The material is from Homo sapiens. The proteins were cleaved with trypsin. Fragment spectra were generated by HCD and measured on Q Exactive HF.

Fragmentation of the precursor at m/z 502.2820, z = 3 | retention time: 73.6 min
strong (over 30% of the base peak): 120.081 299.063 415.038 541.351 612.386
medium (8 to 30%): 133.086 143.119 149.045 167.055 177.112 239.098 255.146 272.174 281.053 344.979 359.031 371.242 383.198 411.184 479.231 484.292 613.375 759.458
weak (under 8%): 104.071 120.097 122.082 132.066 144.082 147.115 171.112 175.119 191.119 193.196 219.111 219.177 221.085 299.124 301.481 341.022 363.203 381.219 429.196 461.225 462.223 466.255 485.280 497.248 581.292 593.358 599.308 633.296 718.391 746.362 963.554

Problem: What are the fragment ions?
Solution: y1 (175.119) | y2 (272.174) | y3 (371.242) | y5 (541.351) | y6 (612.386) | y7 (759.458) | y9 (963.554) | b4 (429.196) | b6 (599.308) | b7 (746.362) | y2-NH3 (255.146) | b4-H2O (411.184) | b6-H2O (581.292) | immonium F (120.081)

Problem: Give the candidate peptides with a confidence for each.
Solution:
  EEGILGFFAGLVPR 99%